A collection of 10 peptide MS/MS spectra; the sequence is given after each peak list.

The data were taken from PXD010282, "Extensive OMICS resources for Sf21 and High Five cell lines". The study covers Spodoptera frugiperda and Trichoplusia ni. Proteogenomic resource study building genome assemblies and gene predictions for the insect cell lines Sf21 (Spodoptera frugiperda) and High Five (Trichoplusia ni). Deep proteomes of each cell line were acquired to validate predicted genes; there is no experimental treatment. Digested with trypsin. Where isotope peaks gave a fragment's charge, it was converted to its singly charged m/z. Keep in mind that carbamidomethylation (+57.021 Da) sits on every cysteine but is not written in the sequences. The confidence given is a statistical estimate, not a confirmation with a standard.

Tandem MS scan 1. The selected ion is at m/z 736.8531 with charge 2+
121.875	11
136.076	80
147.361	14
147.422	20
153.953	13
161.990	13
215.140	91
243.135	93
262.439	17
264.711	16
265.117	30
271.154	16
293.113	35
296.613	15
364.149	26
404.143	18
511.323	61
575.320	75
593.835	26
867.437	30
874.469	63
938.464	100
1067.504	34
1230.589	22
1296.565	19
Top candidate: LEYEAYEPM[Oxidation]ALK
Match confidence: 0.90
Explained intensity: 79%
Identified fragments: 575.320 [y5]; 867.437 [y7]; 938.464 [y8]; 1067.504 [y9]; 1230.589 [y10]; 243.135 [b2]; 511.323 [y5-CH4SO]; 874.469 [y8-CH4SO]; 215.140 [a2]; 265.117 [internal EY-CO]; 293.113 [internal EY]; 364.149 [internal YEA]; 136.076 [imm(Y)]

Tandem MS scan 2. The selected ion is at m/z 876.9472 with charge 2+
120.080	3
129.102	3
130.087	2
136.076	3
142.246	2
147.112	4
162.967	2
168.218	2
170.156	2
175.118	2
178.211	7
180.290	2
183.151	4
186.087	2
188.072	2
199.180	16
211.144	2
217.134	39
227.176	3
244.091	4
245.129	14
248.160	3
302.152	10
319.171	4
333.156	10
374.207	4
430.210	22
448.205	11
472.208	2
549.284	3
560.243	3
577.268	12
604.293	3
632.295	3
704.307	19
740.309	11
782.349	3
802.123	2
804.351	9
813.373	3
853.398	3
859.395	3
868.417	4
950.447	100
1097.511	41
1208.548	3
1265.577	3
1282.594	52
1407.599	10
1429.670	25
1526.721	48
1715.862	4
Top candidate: ILPFGQFPLYEEGDK
Match confidence: 0.99
Explained intensity: 80%
Identified fragments: 147.112 [y1]; 448.205 [y4]; 740.309 [y6]; 853.398 [y7]; 950.447 [y8]; 1097.511 [y9]; 1282.594 [y11]; 1429.670 [y12]; 1526.721 [y13]; 227.176 [b2]; 129.102 [y1-H2O]; 130.087 [y1-NH3]; 1208.548 [y10-NH3]; 604.293 [y10-H2O++]; 1265.577 [y11-NH3]; 199.180 [a2]; 183.151 [internal LP-CO]; 186.087 [internal GQ]; 211.144 [internal LP]; 217.134 [internal PF-CO]; 245.129 [internal PF]; 302.152 [internal PFG]; 333.156 [internal FGQ]; 374.207 [internal PLY]; 430.210 [internal PFGQ]; 632.295 [internal PLYEE]; 120.080 [imm(F)]; 136.076 [imm(Y)]

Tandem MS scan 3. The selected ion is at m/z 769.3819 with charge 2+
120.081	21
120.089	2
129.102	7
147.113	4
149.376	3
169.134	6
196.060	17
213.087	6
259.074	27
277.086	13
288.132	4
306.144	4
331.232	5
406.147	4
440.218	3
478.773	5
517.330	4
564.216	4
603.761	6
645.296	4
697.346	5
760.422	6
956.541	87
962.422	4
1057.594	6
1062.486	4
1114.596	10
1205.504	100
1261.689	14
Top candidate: EM[Oxidation]FGTPVENSVAIK
Match confidence: 0.99
Explained intensity: 60%
Identified fragments: 147.113 [y1]; 331.232 [y3]; 517.330 [y5]; 760.422 [y7]; 956.541 [y9]; 478.773 [y9++]; 1057.594 [y10]; 1114.596 [y11]; 1261.689 [y12]; 277.086 [b2]; 129.102 [y1-H2O]; 213.087 [b2-CH4SO]; 259.074 [b2-H2O]; 406.147 [b3-H2O]; 564.216 [b5-H2O]; 306.144 [internal FGT]; 440.218 [internal PVEN]; 120.081 [imm(F)]

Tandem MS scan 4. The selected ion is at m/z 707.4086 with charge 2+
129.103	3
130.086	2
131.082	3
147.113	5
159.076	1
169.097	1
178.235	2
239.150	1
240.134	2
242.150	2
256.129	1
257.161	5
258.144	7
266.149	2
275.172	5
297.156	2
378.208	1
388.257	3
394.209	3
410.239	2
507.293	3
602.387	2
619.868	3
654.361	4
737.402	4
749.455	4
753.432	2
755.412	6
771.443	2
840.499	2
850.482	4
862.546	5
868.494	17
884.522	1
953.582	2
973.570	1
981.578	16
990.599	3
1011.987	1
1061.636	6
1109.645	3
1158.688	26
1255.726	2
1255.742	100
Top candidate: SAPPAQLFTLIQK
Match confidence: 0.99
Explained intensity: 74%
Identified fragments: 147.113 [y1]; 275.172 [y2]; 388.257 [y3]; 602.387 [y5]; 749.455 [y6]; 862.546 [y7]; 990.599 [y8]; 1061.636 [y9]; 1158.688 [y10]; 1255.742 [y11]; 159.076 [b2]; 256.129 [b3]; 129.103 [y1-H2O]; 130.086 [y1-NH3]; 257.161 [y2-H2O]; 258.144 [y2-NH3]; 973.570 [y8-NH3]; 131.082 [a2]; 169.097 [internal AP]; 242.150 [internal QL]; 266.149 [internal APP]; 297.156 [internal PAQ]; 394.209 [internal PPAQ]; 410.239 [internal PAQL]; 507.293 [internal PPAQL]; 654.361 [internal PPAQLF]

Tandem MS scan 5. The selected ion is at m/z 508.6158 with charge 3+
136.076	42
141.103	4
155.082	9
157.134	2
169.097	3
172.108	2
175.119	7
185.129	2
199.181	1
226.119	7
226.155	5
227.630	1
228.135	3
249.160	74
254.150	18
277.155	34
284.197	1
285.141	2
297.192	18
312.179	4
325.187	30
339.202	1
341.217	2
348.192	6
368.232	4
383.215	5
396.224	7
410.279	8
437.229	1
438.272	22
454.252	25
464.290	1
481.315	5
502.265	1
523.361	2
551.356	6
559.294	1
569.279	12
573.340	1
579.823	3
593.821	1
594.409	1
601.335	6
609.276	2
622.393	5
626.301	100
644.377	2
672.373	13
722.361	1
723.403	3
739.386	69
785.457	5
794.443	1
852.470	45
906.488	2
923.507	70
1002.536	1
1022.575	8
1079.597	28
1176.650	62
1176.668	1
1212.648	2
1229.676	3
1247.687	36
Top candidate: YIAPGVALIGDAAHR
Match confidence: 0.99
Explained intensity: 92%
Identified fragments: 175.119 [y1]; 312.179 [y2]; 383.215 [y3]; 454.252 [y4]; 227.630 [y4++]; 569.279 [y5]; 285.141 [y5++]; 626.301 [y6]; 739.386 [y7]; 852.470 [y8]; 923.507 [y9]; 1022.575 [y10]; 1079.597 [y11]; 1176.650 [y12]; 1247.687 [y13]; 277.155 [b2]; 348.192 [b3]; 502.265 [b5]; 601.335 [b6]; 672.373 [b7]; 785.457 [b8]; 437.229 [y4-NH3]; 609.276 [y6-NH3]; 722.361 [y7-NH3]; 906.488 [y9-NH3]; 579.823 [y12-H2O++]; 1229.676 [y13-H2O]; 249.160 [a2]; 573.340 [a6]; 644.377 [a7]; 141.103 [internal AP-CO]; 155.082 [internal PG]; 157.134 [internal IA-CO]; 169.097 [internal AP]; 185.129 [internal IA]; 226.119 [internal APG]; 228.135 [internal GVA]; 254.150 [internal PGV]; 284.197 [internal VAL]; 325.187 [internal APGV]; 339.202 [internal IAPG]; 341.217 [internal GVAL]; 438.272 [internal PGVAL]; 551.356 [internal PGVALI]; 136.076 [imm(Y)]

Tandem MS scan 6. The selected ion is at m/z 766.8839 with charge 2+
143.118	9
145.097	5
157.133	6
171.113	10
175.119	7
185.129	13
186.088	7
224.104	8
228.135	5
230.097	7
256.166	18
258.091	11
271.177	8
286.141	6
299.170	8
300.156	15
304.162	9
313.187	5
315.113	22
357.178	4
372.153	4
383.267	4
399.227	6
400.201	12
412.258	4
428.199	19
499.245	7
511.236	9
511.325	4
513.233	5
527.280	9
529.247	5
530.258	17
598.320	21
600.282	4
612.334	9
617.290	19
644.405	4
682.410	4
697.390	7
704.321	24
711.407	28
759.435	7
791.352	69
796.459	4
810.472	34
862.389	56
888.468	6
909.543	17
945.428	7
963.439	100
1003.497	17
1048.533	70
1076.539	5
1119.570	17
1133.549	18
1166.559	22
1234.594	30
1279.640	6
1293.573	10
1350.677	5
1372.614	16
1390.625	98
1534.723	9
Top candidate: GAGLDAPENTLEAFK
Match confidence: 0.90
Explained intensity: 14%
Identified fragments: 1048.533 [y9]; 1119.570 [y10]; 1234.594 [y11]; 186.088 [b3]; 299.170 [b4]; 271.177 [a4]

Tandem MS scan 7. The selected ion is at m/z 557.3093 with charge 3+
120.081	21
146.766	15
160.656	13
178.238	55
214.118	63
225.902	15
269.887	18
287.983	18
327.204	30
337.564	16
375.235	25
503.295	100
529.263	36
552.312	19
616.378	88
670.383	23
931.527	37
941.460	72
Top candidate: KSSEPPLSDLLQSLR
Match confidence: 0.90
Explained intensity: 54%
Identified fragments: 375.235 [y3]; 503.295 [y4]; 616.378 [y5]; 931.527 [y8]; 529.263 [b5]; 941.460 [b9]

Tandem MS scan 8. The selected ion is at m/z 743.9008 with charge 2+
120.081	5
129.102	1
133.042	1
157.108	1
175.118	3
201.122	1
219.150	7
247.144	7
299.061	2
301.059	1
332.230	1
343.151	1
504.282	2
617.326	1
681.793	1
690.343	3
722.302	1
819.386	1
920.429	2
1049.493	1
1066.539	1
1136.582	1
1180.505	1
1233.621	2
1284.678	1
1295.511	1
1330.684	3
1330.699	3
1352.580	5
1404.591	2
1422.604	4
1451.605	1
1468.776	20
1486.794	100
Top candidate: RPPPGTGNAFAFVR
Match confidence: 0.90
Explained intensity: 61%
Identified fragments: 175.118 [y1]; 1136.582 [y11]; 1233.621 [y12]; 617.326 [y12++]; 1330.684 [y13]; 1066.539 [b11]; 157.108 [y1-H2O]; 1486.794 [parent]; 120.081 [imm(F)]

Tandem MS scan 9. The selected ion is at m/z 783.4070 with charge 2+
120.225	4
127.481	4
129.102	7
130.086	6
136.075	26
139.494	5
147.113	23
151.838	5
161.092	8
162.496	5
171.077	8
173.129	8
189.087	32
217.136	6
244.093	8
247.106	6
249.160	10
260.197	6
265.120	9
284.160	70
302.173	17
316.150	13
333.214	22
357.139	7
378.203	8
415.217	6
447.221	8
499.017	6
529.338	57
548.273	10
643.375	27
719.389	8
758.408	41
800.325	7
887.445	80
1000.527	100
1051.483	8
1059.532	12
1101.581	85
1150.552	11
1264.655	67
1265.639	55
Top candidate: TSIYTLEDNPVSVK
Match confidence: 0.99
Explained intensity: 79%
Identified fragments: 147.113 [y1]; 333.214 [y3]; 529.338 [y5]; 643.375 [y6]; 758.408 [y7]; 887.445 [y8]; 1000.527 [y9]; 1101.581 [y10]; 1264.655 [y11]; 189.087 [b2]; 302.173 [b3]; 129.102 [y1-H2O]; 130.086 [y1-NH3]; 171.077 [b2-H2O]; 284.160 [b3-H2O]; 447.221 [b4-H2O]; 548.273 [b5-H2O]; 161.092 [a2]; 247.106 [internal YT-H2O]; 265.120 [internal YT]; 378.203 [internal IYT]; 136.075 [imm(Y)]

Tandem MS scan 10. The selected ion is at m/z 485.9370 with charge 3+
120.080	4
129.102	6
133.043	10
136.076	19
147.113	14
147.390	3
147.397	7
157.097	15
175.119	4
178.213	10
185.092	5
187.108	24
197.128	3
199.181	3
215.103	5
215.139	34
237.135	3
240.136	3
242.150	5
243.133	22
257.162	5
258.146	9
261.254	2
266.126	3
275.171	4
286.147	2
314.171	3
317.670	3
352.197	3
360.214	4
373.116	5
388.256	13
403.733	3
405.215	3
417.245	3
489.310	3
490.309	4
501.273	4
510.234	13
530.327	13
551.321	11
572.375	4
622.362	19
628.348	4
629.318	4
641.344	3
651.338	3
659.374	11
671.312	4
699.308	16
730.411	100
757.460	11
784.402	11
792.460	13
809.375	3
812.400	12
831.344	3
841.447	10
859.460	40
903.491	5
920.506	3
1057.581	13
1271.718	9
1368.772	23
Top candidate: SPTLHQGIAYLQK
Match confidence: 0.99
Explained intensity: 31%
Identified fragments: 147.113 [y1]; 275.171 [y2]; 388.256 [y3]; 551.321 [y4]; 622.362 [y5]; 792.460 [y7]; 920.506 [y8]; 1057.581 [y9]; 1271.718 [y11]; 1368.772 [y12]; 185.092 [b2]; 129.102 [y1-H2O]; 257.162 [y2-H2O]; 903.491 [y8-NH3]; 157.097 [a2]; 258.146 [a3]; 242.150 [internal GIA]; 352.197 [internal TLH]; 405.215 [internal YLQ]; 136.076 [imm(Y)]